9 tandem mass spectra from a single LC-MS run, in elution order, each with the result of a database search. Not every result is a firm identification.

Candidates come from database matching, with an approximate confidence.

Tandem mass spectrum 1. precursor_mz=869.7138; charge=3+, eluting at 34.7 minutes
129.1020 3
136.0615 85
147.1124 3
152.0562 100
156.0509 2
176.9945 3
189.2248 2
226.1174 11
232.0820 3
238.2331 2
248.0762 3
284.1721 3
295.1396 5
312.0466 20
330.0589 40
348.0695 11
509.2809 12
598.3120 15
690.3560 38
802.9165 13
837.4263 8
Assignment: DTLS[Phospho]NPQS[Phospho]PQPSPYNSPKPQHK
ID confidence: possible, 50%
Next best: DT[Phospho]LSNPQS[Phospho]PQPSPYNSPKPQHK (unlikely, 35%)
Positional isomers that this scan does not fully resolve.
Labelled peaks under the best match: 129.1020 y1-18, 147.1124 y1, 284.1721 y2, 509.2809 y4, 598.3120 y10^2, 690.3560 y12^2, 802.9165 y14^2, 837.4263 y15-98^2

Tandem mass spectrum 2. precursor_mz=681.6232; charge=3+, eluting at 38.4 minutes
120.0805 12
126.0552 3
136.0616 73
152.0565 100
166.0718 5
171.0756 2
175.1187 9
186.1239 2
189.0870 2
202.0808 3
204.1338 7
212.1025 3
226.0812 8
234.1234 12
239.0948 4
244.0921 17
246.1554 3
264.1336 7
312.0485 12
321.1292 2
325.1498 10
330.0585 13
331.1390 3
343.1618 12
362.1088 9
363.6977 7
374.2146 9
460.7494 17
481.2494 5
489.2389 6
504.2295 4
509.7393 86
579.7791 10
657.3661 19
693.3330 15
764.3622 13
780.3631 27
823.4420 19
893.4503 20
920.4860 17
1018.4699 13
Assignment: ESSNS[Phospho]VSNHQLSGFDQAR
ID confidence: possible, 60%
Next best: ESSNSVS[Phospho]NHQLSGFDQAR (unlikely, 30%); ESS[Phospho]NSVSNHQLSGFDQAR (unlikely, 5%)
Positional isomers that this scan does not fully resolve.
Labelled peaks under the best match: 120.0805 immonium F, 175.1187 y1, 189.0870 a2, 246.1554 y2, 374.2146 y3, 489.2389 y4, 579.7791 y10^2, 693.3330 y6, 764.3622 y14-98^2, 780.3631 y7, 893.4503 y8

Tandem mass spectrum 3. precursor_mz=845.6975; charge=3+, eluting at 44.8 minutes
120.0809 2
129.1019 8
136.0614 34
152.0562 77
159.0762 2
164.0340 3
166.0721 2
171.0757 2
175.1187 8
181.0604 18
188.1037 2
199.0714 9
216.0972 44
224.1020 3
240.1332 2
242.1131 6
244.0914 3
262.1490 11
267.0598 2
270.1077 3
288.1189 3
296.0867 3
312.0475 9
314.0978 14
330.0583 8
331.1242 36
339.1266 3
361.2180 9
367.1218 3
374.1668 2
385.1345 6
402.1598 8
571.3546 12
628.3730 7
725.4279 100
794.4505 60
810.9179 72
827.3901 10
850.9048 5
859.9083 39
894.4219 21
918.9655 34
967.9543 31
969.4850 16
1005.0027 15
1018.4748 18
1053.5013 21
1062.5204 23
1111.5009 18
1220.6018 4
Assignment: SQDATFS[Phospho]PGSEQAEKS[Phospho]PGPIVSR
ID confidence: confident, 99%
PTMs: phosphorylation on S7 and phosphorylation on S16
Bonds covered: 11 of 22
Labelled peaks: 120.0809 immonium F, 175.1187 y1, 188.1037 a2, 199.0714 b2-17, 216.0972 b2, 224.1020 internal-PGS-18, 242.1131 internal-PGS, 244.0914 internal-QD, 262.1490 y2, 270.1077 internal-DAT-18, 288.1189 internal-DAT, 314.0978 b3-17, 331.1242 b3, 361.2180 y3, 374.1668 a4, 385.1345 b4-17, 402.1598 b4, 571.3546 y5, 628.3730 y6, 725.4279 y7, 794.4505 y8-98, 810.9179 y16-98^2, 850.9048 y16-18^2, 859.9083 y16^2, 894.4219 y17-98^2, 967.9543 y18-98^2, 1018.4748 y19-98^2, 1111.5009 y21-98^2, 1220.6018 y11

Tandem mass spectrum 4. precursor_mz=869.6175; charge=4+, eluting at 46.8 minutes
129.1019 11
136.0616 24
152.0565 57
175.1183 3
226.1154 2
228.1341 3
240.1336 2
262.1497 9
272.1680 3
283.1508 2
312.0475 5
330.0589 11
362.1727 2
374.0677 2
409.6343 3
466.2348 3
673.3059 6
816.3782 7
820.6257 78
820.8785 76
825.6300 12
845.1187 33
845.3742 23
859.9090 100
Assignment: GS[Phospho]RPMSMYETGS[Phospho]GQKPYLPMGEASRPEESR
ID confidence: unlikely, 10%
Next best: GS[Phospho]RPMS[Phospho]MYETGSGQKPYLPMGEASRPEESR (unlikely, 10%); GS[Phospho]RPMSMY[Phospho]ETGSGQKPYLPMGEASRPEESR (unlikely, 10%); GS[Phospho]RPMSMYET[Phospho]GSGQKPYLPMGEASRPEESR (unlikely, 5%); none of these (likely, 65%)
Positional isomers that this scan does not fully resolve.
Labelled peaks under the best match: 175.1183 y1, 262.1497 y2, 283.1508 b3-98, 466.2348 y8^2, 673.3059 y12^2, 845.1187 precursor-98^4, 845.3742 precursor-98^4+i, 859.9090 y15^2

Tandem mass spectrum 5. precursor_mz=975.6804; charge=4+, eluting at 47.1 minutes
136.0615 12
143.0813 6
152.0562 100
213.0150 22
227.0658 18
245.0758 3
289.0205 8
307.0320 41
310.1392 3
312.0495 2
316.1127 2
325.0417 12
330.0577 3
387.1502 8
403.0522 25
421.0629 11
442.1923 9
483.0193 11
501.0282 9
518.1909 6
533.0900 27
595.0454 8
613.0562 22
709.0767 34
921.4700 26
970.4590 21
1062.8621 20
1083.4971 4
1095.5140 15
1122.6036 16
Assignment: AAEDMPEAEQDLERPPT[Phospho]PAGGRPDS[Phospho]PGLQAPAGQQR
ID confidence: possible, 60%
Next best: none of these (possible, 40%)
Labelled peaks: 143.0813 b2, 387.1502 b4, 518.1909 b5, 921.4700 y19-98^2, 970.4590 y19^2, 1122.6036 y11

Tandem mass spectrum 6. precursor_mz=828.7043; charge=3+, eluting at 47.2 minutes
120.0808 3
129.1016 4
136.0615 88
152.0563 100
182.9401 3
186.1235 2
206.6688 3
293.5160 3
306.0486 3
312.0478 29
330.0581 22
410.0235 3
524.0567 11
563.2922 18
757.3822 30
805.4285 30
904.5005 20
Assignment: SRTES[Phospho]ITATS[Phospho]PASMVGGKPGSFR
ID confidence: unlikely, 10%
Next best: S[Phospho]RTESITATS[Phospho]PASMVGGKPGSFR (unlikely, 10%); SRTESIT[Phospho]ATS[Phospho]PASMVGGKPGSFR (unlikely, 5%); SRT[Phospho]ESITATS[Phospho]PASMVGGKPGSFR (unlikely, 5%); none of these (likely, 70%)
Positional isomers that this scan does not fully resolve.
Labelled peaks under the best match: 120.0808 immonium F, 563.2922 y5, 757.3822 b7-98, 805.4285 y8, 904.5005 y9

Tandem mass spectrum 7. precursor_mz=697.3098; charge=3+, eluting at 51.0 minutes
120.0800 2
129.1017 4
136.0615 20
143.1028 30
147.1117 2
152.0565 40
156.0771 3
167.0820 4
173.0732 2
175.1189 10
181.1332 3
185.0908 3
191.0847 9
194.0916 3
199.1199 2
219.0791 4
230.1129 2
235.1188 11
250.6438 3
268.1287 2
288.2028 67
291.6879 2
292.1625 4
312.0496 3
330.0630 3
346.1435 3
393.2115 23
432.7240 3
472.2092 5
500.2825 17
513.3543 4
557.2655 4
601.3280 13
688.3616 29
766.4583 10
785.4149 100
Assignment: GLPHWNSQS[Phospho]SMPSTPDLR
ID confidence: unlikely, 35%
Next best: GLPHWNSQSS[Phospho]MPSTPDLR (unlikely, 30%); GLPHWNS[Phospho]QSSMPSTPDLR (unlikely, 25%)
Positional isomers that this scan does not fully resolve.
Labelled peaks under the best match: 167.0820 internal-PS-18, 175.1189 y1, 185.0908 internal-PS, 191.0847 internal-SM-28, 219.0791 internal-SM, 235.1188 internal-PH, 250.6438 y4^2, 288.2028 y2, 292.1625 y5-18^2, 393.2115 y7^2, 500.2825 y4, 601.3280 y5, 688.3616 y6, 785.4149 y7

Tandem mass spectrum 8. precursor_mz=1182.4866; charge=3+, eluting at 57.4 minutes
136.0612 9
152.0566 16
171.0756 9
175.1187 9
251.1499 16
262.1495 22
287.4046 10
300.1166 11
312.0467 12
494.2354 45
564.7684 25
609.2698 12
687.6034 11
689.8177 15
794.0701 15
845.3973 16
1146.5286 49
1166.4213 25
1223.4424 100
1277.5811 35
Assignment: HLAGYESSSTLMTSELESTSLGDS[Phospho]DEEDTMSR
ID confidence: probable, 90%
PTMs: phosphorylation on S24
Bonds covered: 8 of 31
Labelled peaks: 175.1187 y1, 251.1499 b2, 262.1495 y2, 494.2354 y4, 564.7684 b11-18^2, 609.2698 y5, 689.8177 b13^2, 845.3973 b16-18^2, 1146.5286 b11, 1166.4213 y10-98, 1223.4424 y11-98, 1277.5811 b12

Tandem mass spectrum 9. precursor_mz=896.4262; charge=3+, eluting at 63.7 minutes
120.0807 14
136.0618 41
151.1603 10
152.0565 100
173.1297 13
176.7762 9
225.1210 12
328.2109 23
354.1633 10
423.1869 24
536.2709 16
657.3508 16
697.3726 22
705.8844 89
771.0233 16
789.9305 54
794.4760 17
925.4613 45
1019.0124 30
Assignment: [Gln->pyro-Glu]-QLESLWSDS[Phospho]PAPPGPQAGPPSRPPR
ID confidence: likely, 75%
Next best: [Gln->pyro-Glu]-QLESLWS[Phospho]DSPAPPGPQAGPPSRPPR (unlikely, 10%)
Positional isomers that this scan does not fully resolve.
Labelled peaks under the best match: 225.1210 b2, 354.1633 b3, 423.1869 b4-18, 536.2709 b5-18, 657.3508 y13^2, 697.3726 y14-17^2, 705.8844 y14^2, 789.9305 y16^2, 925.4613 y19-98^2

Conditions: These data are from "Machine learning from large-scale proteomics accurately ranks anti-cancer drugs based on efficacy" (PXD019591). Sample: Homo sapiens. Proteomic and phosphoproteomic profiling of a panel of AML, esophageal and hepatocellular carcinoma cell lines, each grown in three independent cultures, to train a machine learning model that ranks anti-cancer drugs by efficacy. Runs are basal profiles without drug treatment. Sample details: material: cancer cell line. Digestion: trypsin. The experiment used Q Exactive Plus as its mass spectrometer.